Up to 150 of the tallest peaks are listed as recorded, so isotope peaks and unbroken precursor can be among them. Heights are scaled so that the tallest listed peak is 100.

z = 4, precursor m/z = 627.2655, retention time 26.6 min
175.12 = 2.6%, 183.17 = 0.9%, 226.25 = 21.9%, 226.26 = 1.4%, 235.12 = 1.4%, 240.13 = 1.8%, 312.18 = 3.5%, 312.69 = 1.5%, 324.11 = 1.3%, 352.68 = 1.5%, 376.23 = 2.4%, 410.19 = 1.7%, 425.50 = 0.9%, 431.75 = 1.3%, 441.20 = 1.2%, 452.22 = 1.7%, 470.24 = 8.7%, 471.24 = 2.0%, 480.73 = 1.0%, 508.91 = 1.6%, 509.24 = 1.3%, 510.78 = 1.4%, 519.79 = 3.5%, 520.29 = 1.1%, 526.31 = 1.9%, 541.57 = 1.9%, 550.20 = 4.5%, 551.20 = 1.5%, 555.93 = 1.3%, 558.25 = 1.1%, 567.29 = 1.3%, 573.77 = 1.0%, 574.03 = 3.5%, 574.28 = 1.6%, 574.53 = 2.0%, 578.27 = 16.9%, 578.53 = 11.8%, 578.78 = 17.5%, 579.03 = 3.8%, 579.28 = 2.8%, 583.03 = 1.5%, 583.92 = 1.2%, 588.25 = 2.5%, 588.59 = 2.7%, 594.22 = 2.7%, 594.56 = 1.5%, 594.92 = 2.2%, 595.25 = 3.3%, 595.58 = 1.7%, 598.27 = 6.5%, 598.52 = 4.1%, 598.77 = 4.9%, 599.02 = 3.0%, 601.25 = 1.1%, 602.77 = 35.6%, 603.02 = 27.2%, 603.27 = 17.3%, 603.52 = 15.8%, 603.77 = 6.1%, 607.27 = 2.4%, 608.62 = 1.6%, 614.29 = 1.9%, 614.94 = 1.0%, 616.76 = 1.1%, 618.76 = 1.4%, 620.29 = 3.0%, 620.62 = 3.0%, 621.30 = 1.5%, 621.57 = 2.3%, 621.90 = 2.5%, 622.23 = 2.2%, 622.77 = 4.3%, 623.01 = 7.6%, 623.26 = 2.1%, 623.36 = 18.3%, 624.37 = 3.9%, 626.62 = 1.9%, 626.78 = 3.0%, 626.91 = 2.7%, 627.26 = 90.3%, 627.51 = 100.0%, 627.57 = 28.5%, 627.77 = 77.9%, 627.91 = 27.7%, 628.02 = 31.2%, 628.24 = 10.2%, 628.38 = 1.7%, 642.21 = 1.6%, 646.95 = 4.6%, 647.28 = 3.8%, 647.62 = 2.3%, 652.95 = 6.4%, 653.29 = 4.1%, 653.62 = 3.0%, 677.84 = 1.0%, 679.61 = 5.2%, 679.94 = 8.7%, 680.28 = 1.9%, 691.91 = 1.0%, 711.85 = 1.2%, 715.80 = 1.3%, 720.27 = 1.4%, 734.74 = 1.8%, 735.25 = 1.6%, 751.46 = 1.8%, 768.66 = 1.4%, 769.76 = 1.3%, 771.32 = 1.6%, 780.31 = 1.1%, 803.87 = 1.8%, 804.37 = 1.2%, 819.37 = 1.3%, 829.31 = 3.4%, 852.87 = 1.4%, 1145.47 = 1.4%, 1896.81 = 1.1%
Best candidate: RSPEPHDS(ph)S(ph)EADSAEKPTHIR, probability 0.50 / RSPEPHDS(ph)SEADS(ph)AEKPTHIR, probability 0.40 / RSPEPHDSS(ph)EADS(ph)AEKPTHIR, probability 0.05
What each peak is, taking the likeliest candidate: 175.12: y1, 526.31: y4, 623.36: y5, 312.18: y5++, 751.46: y6, 376.23: y6++, 519.79: y9++, 679.61: y17+++, 470.24: b4, 567.29: b5, 352.68: b6++, 819.37: b7, 410.19: b7++, 734.74: b12++, 431.75: y7-H2O++, 510.78: y9-H2O++, 711.85: y13-H3PO4++, 852.87: y15-H3PO4++, 452.22: b4-H2O, 829.31: b15-H3PO4++, 602.77: precursor-H3PO4++++, 622.77: precursor-H2O++++, 623.01: precursor-NH3++++, 627.26: precursor++++, 312.69: y5++ isotope, 471.24: b4 isotope, 520.29: y9++ isotope, 603.02: precursor-H3PO4++++ isotope, 603.27: precursor-H3PO4++++ 2nd isotope, 603.52: precursor-H3PO4++++ 3rd isotope, 623.26: precursor-NH3++++ isotope, 624.37: y5 isotope, 627.51: precursor++++ isotope, 627.77: precursor++++ 2nd isotope, 628.02: precursor++++ 3rd isotope, 679.94: y17+++ isotope, 680.28: y17+++ 2nd isotope, 735.25: b12++ isotope

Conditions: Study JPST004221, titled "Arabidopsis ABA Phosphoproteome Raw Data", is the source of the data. Species sampled: Arabidopsis thaliana. Sample conditions: strain: Col-0; genotype: wild type; material: root; treatment: abscisic acid (ABA); dose: 50 µM; time: 0 min; extract: phosphopeptide enrichment (HAMMOC). The protease here was trypsin. MS2 spectra: HCD, acquired on Q Exactive.